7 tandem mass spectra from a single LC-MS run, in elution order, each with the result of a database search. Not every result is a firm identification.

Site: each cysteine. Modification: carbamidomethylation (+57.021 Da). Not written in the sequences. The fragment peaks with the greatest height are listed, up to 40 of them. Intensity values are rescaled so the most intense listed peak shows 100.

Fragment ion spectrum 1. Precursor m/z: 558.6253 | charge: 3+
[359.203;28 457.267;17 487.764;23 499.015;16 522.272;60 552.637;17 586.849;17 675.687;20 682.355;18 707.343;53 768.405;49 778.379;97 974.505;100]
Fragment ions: 974.505: y9, 778.379: y7, 522.272: y4, 707.343: y6, 359.203: y3, 487.764: y9++, 682.355: b7-H2O
Likeliest peptide: ASNEGKLPVAGQYSPR
Match probability: 0.90
Share of listed intensity explained: 74%; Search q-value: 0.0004; Observed mass: 1672.854 Da

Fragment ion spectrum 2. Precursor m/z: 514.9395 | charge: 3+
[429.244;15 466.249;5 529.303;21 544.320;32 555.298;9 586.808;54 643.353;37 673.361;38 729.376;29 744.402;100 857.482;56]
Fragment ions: 857.482: y7, 586.808: y10++, 643.353: y11++, 729.376: y6, 529.303: y9++, 429.244: y7++
Likeliest peptide: EQIDSLKEEINPK
Match probability: 0.90
Share of listed intensity explained: 54%; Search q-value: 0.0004; Observed mass: 1541.797 Da

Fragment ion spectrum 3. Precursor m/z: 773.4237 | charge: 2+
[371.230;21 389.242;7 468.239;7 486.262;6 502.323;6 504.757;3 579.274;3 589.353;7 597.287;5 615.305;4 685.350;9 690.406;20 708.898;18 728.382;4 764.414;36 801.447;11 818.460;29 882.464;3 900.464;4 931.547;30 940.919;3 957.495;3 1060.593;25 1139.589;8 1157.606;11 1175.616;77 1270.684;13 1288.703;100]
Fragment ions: 1288.703: y11, 1175.616: y10, 764.414: precursor-H2O++, 931.547: y8, 818.460: y7, 1060.593: y9, 371.230: b3, 690.406: y6, 708.898: y12++, 1270.684: b11, 1157.606: b10, 801.447: y7-NH3, 1139.589: b10-H2O, 468.239: b4-H2O, 589.353: y5, 389.242: y3, 502.323: y4, 486.262: b4, 597.287: b5-H2O, 728.382: b6, 615.305: b5, 957.495: b8
Likeliest peptide: EKLDEIQTSLLEK
Match probability: 0.99
Share of listed intensity explained: 95%; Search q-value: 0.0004; Observed mass: 1544.833 Da

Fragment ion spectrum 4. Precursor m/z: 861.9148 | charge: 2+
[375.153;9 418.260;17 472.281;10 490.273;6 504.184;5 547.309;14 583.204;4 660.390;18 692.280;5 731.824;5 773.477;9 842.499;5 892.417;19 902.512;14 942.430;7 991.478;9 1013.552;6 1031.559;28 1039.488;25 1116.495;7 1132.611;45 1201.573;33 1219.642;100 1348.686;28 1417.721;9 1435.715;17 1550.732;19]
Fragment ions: 1219.642: y11, 1132.611: y10, 1031.559: y9, 1348.686: y12, 1550.732: y14, 660.390: y6, 418.260: y4, 1435.715: y13, 902.512: y8, 547.309: y5, 773.477: y7, 1417.721: y13-H2O, 375.153: b4, 1013.552: y9-H2O, 692.280: b7
Likeliest peptide: ATDSESTEEIIESALK
Match probability: 0.99
Share of listed intensity explained: 71%; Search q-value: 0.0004; Observed mass: 1721.815 Da

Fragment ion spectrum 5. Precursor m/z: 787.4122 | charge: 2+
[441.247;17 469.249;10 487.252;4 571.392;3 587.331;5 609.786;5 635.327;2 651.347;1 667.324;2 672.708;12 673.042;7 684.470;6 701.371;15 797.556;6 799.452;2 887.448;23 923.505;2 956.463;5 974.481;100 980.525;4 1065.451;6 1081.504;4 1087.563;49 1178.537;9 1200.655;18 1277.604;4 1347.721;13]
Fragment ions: 974.481: y8, 1087.563: y9, 887.448: y7, 1200.655: y10, 701.371: y6, 1347.721: y11, 469.249: b4-H2O, 587.331: y5, 956.463: y8-H2O, 487.252: b4
Likeliest peptide: EPFLISWNGVQQR
Match probability: 0.99
Share of listed intensity explained: 72%; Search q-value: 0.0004; Observed mass: 1572.810 Da

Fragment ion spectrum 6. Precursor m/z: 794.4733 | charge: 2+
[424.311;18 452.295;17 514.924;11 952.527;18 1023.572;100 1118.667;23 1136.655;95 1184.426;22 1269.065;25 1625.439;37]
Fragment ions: 1023.572: y9, 1136.655: y10, 1118.667: y10-H2O, 952.527: y8, 452.295: b5
Likeliest peptide: LAGPLLADTYVTLLK
Match probability: 0.60
Observed mass: 1586.932 Da

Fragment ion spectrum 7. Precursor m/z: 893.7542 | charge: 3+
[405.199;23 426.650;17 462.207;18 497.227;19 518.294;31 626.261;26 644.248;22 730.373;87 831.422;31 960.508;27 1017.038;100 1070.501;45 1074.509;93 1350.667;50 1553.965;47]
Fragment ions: 1074.509: y9, 730.373: y6, 1350.667: y11, 1070.501: b10, 831.422: y7, 518.294: y4, 626.261: b6-H2O
Likeliest peptide: [Gln->pyro-Glu]-QAVQSM[Oxidation]VQQAMQYIDQTPDIETR
Match probability: 0.90
Share of listed intensity explained: 57%; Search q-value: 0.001; Observed mass: 2678.241 Da

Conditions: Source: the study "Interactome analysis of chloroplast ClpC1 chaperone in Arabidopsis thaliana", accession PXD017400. This one is from Arabidopsis thaliana. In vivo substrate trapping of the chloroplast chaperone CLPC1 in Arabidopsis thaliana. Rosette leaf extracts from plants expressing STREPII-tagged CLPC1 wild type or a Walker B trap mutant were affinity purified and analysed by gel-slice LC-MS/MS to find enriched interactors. Strep-Tactin XT affinity purification, SDS-PAGE, 6 gel slices per lane, in-gel trypsin digestion, nanoLC C18 100 min gradient, Q Exactive data-dependent MS/MS. The peptides come from proteins digested with trypsin. Run on Q Exactive.